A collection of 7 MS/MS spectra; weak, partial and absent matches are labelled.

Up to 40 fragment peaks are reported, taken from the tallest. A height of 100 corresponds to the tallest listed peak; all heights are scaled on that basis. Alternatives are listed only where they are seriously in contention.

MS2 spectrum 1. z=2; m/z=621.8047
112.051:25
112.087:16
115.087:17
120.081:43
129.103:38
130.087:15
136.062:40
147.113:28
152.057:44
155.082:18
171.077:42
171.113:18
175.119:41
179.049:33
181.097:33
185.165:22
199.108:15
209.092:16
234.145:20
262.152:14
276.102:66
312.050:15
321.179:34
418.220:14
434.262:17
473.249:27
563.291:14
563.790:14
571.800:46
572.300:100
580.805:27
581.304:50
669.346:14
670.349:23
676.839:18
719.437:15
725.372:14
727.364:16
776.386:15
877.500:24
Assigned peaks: y1-H2O at 129.103, y1-NH3 at 130.087, y1 at 147.113, b2-H3PO4 at 171.077, y2 at 234.145, y3 at 321.179, y4 at 434.262, y7 at 719.437, y9 at 877.500
First choice: ST(+79.97)PGTTALLSSK, 55%; else S(+79.97)TPGTTALLSSK, 45%

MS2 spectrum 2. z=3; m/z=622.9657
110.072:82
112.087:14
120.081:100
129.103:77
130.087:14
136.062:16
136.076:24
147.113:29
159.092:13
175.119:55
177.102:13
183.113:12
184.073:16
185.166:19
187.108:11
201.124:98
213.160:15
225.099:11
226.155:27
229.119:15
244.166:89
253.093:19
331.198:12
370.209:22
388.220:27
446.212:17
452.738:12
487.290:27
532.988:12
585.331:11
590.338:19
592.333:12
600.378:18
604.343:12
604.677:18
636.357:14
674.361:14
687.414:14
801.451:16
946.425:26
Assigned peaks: immonium F at 120.081, b2^2 at 129.103, y1-NH3 at 130.087, y1 at 147.113, int(SL-H2O) at 183.113, int(LV-CO) at 185.166, int(SL) at 201.124, int(LV) at 213.160, y2-H2O at 226.155, y2 at 244.166, y3 at 331.198, y4-H2O at 370.209, y4 at 388.220, y5 at 487.290, y6 at 600.378, b7-H3PO4 at 674.361, y7 at 687.414, y8 at 801.451
First choice: KKSGFS(+79.97)GFM(+15.99)NSLVGSPK, 55%; else KKS(+79.97)GFSGFM(+15.99)NSLVGSPK, 45%

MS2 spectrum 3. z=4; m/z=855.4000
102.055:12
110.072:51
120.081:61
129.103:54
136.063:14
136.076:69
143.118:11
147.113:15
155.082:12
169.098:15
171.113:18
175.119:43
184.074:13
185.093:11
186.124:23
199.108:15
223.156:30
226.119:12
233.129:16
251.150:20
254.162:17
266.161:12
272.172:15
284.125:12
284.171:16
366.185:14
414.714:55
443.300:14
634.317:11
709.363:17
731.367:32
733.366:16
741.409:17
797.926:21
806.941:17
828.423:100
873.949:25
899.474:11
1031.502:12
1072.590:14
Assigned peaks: immonium H at 110.072, immonium Y at 136.076, int(AV-CO) at 143.118, int(AV) at 171.113, y1 at 175.119, int(PS) at 185.093, int(HI-CO) at 223.156, int(HI) at 251.150, int(ADP) at 284.125, y7^2 at 366.185, y8^2 at 414.714, y6 at 634.317, b14^2 at 709.363, y7 at 731.367, y8 at 828.423, b8-NH3 at 899.474
First choice: LPSHIRDPSAASNASSLTGDAY(+79.97)LADPPSAVSDR, 30%; else LPSHIRDPSAASNASS(+79.97)LTGDAYLADPPSAVSDR, 10%; else LPSHIRDPSAASNAS(+79.97)SLTGDAYLADPPSAVSDR, 10%; else LPSHIRDPSAASNASSLT(+79.97)GDAYLADPPSAVSDR, 5%

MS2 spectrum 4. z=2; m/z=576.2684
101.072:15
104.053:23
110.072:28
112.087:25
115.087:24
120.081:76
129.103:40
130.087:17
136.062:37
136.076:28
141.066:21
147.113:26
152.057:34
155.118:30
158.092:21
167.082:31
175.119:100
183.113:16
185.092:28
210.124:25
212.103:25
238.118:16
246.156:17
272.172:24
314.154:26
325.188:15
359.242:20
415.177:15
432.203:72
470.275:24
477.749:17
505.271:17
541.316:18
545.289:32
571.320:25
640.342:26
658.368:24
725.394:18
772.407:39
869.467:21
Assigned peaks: immonium R-NH3 at 112.087, y1-NH3 at 158.092, y1 at 175.119, b2-H3PO4 at 185.092, int(PNL) at 325.188, y3-NH3 at 415.177, y3 at 432.203, y4 at 545.289, y5 at 658.368, y6 at 772.407, y7 at 869.467
First choice: TT(+79.97)PNLLPC(+57.02)R, 80%; else T(+79.97)TPNLLPC(+57.02)R, 15%

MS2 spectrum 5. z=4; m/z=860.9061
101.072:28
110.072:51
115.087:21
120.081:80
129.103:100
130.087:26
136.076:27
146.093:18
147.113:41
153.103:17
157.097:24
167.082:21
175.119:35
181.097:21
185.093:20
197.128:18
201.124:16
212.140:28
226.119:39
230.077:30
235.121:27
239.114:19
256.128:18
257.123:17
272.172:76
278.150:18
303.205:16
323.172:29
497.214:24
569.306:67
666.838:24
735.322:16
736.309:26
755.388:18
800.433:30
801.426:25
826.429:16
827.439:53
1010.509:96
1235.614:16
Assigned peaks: a1 at 101.072, immonium H at 110.072, immonium F at 120.081, int(PS-CO) at 157.097, int(PS-H2O) at 167.082, y1 at 175.119, int(PS) at 185.093, int(QP) at 226.119, int(PH) at 235.121, b2-H2O at 239.114, int(PSA) at 256.128, b2 at 257.123, y2 at 272.172, int(PPQ) at 323.172, int(PHFD) at 497.214, y5 at 569.306, y12^2 at 666.838, b6-H2O at 735.322, b6-NH3 at 736.309, y6 at 755.388, y7 at 826.429, y9 at 1010.509, y11 at 1235.614
First choice: QQPHFDPQFHPQIQAQT(+79.97)PPQPSAWPAEPR, 90%

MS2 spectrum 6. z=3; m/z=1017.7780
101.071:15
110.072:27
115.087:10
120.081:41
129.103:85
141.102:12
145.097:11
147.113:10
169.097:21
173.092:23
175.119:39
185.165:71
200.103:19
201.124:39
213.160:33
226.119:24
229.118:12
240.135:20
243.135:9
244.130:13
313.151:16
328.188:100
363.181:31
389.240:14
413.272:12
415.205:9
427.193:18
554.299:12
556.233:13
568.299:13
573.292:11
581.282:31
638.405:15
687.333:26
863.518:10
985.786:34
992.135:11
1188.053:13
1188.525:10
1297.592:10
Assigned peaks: immonium Q at 101.071, immonium H at 110.072, a2 at 185.165, b2 at 213.160, y2-H2O at 243.135, b3 at 328.188, y3 at 389.240, b10^2 at 568.299, y5-H3PO4 at 573.292, y6-H3PO4 at 687.333
First choice: IVDIKQEDGHMQNGTEEENVNS(+79.97)DKEL, 60%

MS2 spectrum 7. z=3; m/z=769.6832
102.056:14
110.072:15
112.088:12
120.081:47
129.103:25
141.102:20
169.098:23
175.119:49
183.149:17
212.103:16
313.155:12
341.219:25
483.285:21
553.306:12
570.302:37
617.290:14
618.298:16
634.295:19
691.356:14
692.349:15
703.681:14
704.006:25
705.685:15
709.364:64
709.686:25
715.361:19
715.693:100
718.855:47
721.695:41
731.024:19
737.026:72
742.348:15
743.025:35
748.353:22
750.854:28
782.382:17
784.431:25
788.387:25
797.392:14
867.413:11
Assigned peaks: immonium R-NH3 at 112.088, a2 at 141.102, b2 at 169.098, y1 at 175.119, b5 at 553.306, y5-CH4SO at 570.302, y5 at 634.295, b7-H3PO4 at 709.364, y13-CH4SO^2 at 718.855, precursor-H3PO4^3 at 737.026, y13-NH3^2 at 742.348, precursor-CH4SO^3 at 748.353, y13^2 at 750.854, y7-CH4SO at 782.382, b15-H3PO4^2 at 788.387
First choice: APIDRSS(+79.97)PTWGGRPDQPM(+15.99)SR, 75%; else APIDRS(+79.97)SPTWGGRPDQPM(+15.99)SR, 10%

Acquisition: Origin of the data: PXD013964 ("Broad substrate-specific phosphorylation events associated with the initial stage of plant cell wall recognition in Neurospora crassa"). Sample: Neurospora crassa. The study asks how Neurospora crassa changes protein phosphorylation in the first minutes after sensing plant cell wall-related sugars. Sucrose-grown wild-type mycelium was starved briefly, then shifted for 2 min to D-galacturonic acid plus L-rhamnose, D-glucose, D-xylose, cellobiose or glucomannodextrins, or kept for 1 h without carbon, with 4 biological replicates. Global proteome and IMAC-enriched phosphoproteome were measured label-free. enzyme=trypsin. Spectra were acquired on Q Exactive.